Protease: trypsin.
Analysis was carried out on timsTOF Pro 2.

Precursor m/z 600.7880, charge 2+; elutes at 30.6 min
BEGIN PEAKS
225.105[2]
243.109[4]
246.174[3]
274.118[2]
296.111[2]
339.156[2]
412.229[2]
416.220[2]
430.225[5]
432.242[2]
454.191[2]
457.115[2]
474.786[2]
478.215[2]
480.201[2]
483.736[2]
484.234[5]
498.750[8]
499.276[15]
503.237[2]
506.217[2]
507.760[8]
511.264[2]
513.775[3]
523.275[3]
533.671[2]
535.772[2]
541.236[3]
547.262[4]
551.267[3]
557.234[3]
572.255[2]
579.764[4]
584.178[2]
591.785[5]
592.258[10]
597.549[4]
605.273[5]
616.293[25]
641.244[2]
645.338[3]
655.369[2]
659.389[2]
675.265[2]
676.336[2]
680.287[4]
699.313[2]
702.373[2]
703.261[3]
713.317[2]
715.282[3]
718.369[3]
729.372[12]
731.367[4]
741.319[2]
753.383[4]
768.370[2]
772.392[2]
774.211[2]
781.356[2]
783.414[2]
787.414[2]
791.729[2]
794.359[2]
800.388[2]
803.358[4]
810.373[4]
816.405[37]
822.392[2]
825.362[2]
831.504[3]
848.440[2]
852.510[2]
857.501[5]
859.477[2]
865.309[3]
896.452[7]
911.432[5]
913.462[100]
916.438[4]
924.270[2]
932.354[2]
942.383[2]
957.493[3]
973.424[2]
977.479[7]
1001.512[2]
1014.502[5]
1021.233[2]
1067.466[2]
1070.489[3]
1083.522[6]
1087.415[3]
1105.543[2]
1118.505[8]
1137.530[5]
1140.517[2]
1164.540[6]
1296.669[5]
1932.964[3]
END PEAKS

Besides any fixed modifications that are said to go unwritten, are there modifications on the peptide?
No, none to report.

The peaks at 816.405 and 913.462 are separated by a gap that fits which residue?
The interval measures 97.057 and matches proline (P), residue mass 97.053.

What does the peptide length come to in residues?
It has 12 residues.

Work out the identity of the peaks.
y4 = 430.225, b5-H2O = 454.191, PSLGE internal = 484.234, y10-H2O++ = 498.750, y10++ = 507.760, precursor-H2O++ = 591.785, y6 = 616.293, y7 = 729.372, b9-H2O = 810.373, y8 = 816.405, y9-NH3 = 896.452, y9 = 913.462, y10 = 1014.502

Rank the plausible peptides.
1. ADTPSLGEGPEK | 0.99

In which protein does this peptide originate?
Syntaxin-binding protein 2 (STXBP2, Q15833), residues 214 to 225.

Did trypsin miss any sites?
Missed sites: 0.

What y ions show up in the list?
y4, y6, y7, y8, y9 and y10.

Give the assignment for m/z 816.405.
Assignment for m/z 816.405: y8, i.e. the last 8 residues (SLGEGPEK), charge 1+.